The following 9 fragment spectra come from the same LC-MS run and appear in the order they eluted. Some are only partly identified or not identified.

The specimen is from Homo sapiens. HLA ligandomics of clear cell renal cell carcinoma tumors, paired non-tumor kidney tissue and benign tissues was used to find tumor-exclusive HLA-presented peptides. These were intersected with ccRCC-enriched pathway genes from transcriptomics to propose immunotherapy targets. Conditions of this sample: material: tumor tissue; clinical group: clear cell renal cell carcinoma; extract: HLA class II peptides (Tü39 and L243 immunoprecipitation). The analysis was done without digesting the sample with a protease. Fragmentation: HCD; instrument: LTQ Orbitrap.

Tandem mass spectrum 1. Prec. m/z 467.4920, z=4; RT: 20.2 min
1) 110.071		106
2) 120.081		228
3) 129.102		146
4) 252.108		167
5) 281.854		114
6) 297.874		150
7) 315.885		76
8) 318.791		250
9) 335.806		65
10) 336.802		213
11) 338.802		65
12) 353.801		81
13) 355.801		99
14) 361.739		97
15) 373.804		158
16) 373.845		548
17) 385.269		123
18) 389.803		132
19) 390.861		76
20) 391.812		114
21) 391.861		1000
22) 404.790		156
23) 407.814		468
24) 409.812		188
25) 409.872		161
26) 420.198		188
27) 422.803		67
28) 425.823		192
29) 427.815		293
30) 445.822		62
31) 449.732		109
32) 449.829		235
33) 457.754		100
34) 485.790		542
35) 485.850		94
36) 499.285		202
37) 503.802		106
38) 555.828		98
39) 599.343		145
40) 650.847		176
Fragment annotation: 110.07 [imm H] | 120.08 [imm F] | 252.11 [b2] | 420.20 [b4] | 499.29 [y8(2+)] | 555.83 [y9(2+)] | 599.34 [y10(2+)] | 650.85 [y11(2+)]
Rank 1: HNPAFCSLATTKRRHQ
Chance of being right: 90%
Other possibilities: n/a
Protein: Complement C3 (C3, P01024) | Position in protein: 868-883

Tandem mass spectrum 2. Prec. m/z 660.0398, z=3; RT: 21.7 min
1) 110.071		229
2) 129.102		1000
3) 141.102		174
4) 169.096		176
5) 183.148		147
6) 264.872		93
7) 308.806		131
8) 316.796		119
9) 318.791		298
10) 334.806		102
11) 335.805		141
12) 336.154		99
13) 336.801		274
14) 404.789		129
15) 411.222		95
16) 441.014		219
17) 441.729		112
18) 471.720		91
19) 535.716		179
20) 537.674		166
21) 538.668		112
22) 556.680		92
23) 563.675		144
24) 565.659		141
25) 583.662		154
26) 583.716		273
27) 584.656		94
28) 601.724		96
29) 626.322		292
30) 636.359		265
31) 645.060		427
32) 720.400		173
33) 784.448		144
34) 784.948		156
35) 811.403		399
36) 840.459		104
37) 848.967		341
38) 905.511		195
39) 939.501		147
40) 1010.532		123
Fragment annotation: 141.10 [a2] | 169.10 [b2] | 411.22 [b4] | 626.32 [y5] | 636.36 [y17(3+)] | 720.40 [y13(2+)] | 784.45 [y14(2+)] | 784.95 [y14(2+) iso1] | 811.40 [y7] | 840.46 [y15-NH3(2+)] | 848.97 [y15(2+)] | 905.51 [y16(2+)] | 939.50 [y8] | 1010.53 [y9]
Rank 1: APIEKTISKAKGQPREPQ
Chance of being right: 90%
Other possibilities: n/a

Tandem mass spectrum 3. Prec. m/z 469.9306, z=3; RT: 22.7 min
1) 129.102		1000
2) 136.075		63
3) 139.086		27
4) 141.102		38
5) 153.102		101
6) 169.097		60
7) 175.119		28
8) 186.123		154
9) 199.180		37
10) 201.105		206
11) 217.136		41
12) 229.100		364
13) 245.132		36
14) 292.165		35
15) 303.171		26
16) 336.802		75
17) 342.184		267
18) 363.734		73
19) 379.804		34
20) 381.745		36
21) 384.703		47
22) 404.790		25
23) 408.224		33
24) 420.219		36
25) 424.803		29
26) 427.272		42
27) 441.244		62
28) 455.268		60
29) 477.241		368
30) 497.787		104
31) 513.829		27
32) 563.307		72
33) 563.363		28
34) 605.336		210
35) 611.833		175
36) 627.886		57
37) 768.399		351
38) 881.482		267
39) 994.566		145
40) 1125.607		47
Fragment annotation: 136.08 [imm Y] | 169.10 [b2-NH3] | 175.12 [y1] | 186.12 [b2] | 201.11 [int(PM-CO)] | 217.14 [int(MI-CO)] | 229.10 [int(PM)] | 245.13 [int(MI)] | 292.17 [int(YK)] | 303.17 [y6(2+)] | 342.18 [int(PMI)] | 384.70 [y7(2+)] | 408.22 [y11(3+)] | 420.22 [y4] | 441.24 [y8(2+)] | 455.27 [int(PMII)] | 477.24 [y5] | 497.79 [y9(2+)] | 563.31 [y10(2+)] | 605.34 [y6] | 611.83 [y11(2+)] | 768.40 [y7] | 881.48 [y8] | 994.57 [y9] | 1125.61 [y10]
Rank 1: GKPMIIYKGGTSR
Chance of being right: 99%
Other possibilities: n/a
Protein: Gelsolin (GSN, P06396) | Position in protein: 541-553

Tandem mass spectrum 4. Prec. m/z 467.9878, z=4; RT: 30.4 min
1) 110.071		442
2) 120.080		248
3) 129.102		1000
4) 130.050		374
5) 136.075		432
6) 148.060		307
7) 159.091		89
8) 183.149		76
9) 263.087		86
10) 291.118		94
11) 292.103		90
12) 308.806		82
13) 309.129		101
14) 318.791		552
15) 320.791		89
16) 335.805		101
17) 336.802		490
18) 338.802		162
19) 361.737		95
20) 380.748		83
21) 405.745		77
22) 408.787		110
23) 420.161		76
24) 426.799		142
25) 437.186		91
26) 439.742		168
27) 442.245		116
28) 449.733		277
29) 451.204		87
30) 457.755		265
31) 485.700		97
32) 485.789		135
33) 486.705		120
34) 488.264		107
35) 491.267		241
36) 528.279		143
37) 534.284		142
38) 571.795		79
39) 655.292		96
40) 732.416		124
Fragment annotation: 110.07 [imm H] | 120.08 [imm F] | 130.05 [y1-NH3] | 136.08 [imm Y] | 159.09 [imm W] | 451.20 [b4] | 571.80 [y9(2+)] | 732.42 [y6]
Rank 1: GHQQLYWSHPRKFGQ
Chance of being right: 60%
Other possibilities: another sequence or form, 40%

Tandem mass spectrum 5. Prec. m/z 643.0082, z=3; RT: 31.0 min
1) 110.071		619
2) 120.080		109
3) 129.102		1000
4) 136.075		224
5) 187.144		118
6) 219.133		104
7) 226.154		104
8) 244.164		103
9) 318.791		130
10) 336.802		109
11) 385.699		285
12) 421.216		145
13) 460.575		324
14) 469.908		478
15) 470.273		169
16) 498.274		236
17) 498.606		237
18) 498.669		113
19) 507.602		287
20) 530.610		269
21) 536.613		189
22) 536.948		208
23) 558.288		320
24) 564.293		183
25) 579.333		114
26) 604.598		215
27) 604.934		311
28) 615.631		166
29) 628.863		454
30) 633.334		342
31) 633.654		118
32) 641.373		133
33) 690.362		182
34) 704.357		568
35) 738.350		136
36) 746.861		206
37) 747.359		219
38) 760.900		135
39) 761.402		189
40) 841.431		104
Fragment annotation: 110.07 [imm H] | 136.08 [imm Y] | 219.13 [y2] | 385.70 [b6(2+)] | 421.22 [b7(2+)] | 470.27 [b4] | 633.33 [b5] | 704.36 [b12(2+)] | 760.90 [b13(2+)] | 761.40 [b13(2+) iso1] | 841.43 [b7]
Rank 1: RLAEYHAKATEHLSTLS
Chance of being right: 90%
Other possibilities: n/a
Protein: Apolipoprotein A-I (APOA1, P02647) | Position in protein: 212-228

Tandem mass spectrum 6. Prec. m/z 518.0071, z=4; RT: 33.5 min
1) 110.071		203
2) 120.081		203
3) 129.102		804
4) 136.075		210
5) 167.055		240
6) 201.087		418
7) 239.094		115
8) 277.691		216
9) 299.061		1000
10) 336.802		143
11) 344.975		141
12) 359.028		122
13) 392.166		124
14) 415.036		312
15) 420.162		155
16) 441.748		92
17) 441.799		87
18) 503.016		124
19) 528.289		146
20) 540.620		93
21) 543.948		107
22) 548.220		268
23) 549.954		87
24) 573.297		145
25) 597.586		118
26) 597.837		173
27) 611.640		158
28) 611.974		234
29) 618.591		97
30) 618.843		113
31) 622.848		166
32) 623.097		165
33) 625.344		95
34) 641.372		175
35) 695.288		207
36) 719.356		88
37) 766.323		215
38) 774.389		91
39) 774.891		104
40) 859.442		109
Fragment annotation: 110.07 [imm H] | 120.08 [imm F] | 136.08 [imm Y] | 201.09 [y2-H2O] | 420.16 [b4-H2O] | 548.22 [b5-H2O] | 695.29 [b6-H2O] | 719.36 [b12(2+)] | 766.32 [b7-H2O] | 774.39 [b13-H2O(2+)] | 774.89 [b13-NH3(2+)] | 859.44 [b15-H2O(2+)]
Rank 1: EGNHQFAKYKSFKVADEA
Chance of being right: 60%
Other possibilities: another sequence or form, 40%

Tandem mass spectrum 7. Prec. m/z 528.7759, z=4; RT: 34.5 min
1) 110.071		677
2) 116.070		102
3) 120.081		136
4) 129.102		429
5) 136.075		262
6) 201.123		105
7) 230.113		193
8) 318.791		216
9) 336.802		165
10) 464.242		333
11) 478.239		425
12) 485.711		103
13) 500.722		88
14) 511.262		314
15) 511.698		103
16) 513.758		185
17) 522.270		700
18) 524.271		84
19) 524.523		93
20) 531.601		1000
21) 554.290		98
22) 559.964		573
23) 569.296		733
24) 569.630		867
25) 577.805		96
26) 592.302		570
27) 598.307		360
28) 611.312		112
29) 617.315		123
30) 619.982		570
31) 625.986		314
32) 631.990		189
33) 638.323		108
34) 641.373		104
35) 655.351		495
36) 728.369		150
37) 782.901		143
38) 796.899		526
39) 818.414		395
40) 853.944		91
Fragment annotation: 110.07 [imm H] | 136.08 [imm Y] | 201.12 [y2-H2O] | 478.24 [b9(2+)] | 513.76 [b10(2+)] | 524.27 [parent-H2O(4+)] | 524.52 [parent-NH3(4+)] | 531.60 [b15(3+)] | 569.30 [b16(3+)] | 569.63 [b16(3+) iso1] | 577.81 [b11(2+)] | 598.31 [b17(3+)] | 631.99 [b18(3+)] | 638.32 [b7-NH3] | 655.35 [b7] | 728.37 [b14(2+)] | 796.90 [b15(2+)] | 818.41 [b8]
Rank 1: GGARLAEYHAKATEHLSTLS
Chance of being right: 99%
Other possibilities: n/a
Protein: Apolipoprotein A-I (APOA1, P02647) | Position in protein: 209-228

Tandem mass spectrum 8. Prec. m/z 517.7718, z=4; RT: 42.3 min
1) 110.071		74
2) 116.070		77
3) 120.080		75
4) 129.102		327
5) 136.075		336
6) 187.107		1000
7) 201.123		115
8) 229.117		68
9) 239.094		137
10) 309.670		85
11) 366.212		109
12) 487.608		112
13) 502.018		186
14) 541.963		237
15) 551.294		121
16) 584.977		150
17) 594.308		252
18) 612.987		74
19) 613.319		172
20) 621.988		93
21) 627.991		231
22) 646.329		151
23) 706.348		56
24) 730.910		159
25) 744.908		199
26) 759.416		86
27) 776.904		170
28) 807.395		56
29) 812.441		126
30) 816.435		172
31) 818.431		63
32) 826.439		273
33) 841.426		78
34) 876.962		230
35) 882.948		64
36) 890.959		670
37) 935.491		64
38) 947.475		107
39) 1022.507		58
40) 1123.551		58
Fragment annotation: 120.08 [imm F] | 136.08 [imm Y] | 187.11 [y2] | 201.12 [a2] | 229.12 [b2] | 551.29 [b14(3+)] | 594.31 [b15(3+)] | 627.99 [b16(3+)] | 646.33 [b5] | 744.91 [b13(2+)] | 759.42 [b6] | 816.44 [b7] | 826.44 [b14(2+)] | 890.96 [b15(2+)] | 947.48 [b8]
Rank 1: VENRFIGMKSRGIYETPA
Chance of being right: 99%
Other possibilities: n/a
Protein: Argininosuccinate synthase (ASS1, P00966) | Position in protein: 269-286

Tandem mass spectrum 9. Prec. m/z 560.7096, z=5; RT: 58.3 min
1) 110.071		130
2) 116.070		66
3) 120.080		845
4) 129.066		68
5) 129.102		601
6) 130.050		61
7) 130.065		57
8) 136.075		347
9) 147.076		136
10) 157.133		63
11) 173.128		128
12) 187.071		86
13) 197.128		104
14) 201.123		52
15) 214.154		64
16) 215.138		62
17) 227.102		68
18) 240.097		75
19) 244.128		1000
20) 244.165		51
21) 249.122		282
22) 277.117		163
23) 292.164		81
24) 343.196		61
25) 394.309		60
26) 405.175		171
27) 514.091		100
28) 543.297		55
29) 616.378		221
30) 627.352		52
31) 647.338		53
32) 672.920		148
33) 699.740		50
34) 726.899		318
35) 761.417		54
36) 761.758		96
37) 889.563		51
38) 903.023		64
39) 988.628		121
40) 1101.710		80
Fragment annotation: 120.08 [imm F] | 129.07 [y1-H2O] | 130.05 [y1-NH3] | 136.08 [imm Y] | 147.08 [y1] | 187.07 [int(GE)] | 197.13 [int(VP)] | 227.10 [y2-NH3] | 244.13 [y2] | 249.12 [a2] | 277.12 [b2] | 292.16 [int(YK)] | 343.20 [y3] | 405.18 [b3] | 616.38 [y10(2+)] | 672.92 [y11(2+)] | 761.42 [y19(3+)] | 761.76 [y19(3+) iso1] | 903.02 [y15(2+)]
Rank 1: FEQLGEYKFQNALLVRYTKKVPQ
Chance of being right: 90%
Other possibilities: n/a
Protein: Albumin (ALB, P02768) | Position in protein: 419-441